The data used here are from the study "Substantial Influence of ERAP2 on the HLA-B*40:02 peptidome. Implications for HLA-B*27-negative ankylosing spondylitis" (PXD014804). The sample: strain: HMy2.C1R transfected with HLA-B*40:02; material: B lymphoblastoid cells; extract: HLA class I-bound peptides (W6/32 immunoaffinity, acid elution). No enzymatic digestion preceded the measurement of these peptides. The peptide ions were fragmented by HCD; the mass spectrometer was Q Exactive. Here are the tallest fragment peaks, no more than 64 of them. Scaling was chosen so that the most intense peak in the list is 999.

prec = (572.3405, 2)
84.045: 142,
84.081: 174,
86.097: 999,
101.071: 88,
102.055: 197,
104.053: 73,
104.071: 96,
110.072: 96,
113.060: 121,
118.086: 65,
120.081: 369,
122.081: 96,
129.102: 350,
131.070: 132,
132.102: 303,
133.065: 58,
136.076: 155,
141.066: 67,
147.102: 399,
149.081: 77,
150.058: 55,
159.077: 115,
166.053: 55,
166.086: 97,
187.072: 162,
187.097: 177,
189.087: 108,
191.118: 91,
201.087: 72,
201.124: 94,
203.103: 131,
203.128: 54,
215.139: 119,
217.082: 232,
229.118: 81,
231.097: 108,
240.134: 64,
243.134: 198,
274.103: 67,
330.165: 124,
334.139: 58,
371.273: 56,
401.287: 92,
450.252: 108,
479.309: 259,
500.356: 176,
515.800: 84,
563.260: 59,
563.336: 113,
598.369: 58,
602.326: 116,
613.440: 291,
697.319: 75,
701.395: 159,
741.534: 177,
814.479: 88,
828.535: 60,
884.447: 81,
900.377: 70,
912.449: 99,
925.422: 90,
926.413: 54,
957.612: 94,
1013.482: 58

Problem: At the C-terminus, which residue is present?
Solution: Leucine or isoleucine (L/I).

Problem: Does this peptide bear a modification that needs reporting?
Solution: Nope.

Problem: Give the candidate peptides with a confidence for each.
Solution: {"GESEKLVRLL": "99%"}

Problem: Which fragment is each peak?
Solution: 132.10 y_1, 401.29 y_3, 500.36 y_4, 613.44 y_5, 741.53 y_6, 371.27 y_6(2+), 957.61 y_8, 479.31 y_8(2+), 187.07 b_2, 274.10 b_3, 450.25 b_8(2+), 159.08 a_2, 563.34 parent-H2O(2+), 84.05 E-H2O immonium, 84.08 K-NH3 immonium, 86.10 L/I immonium, 102.06 E immonium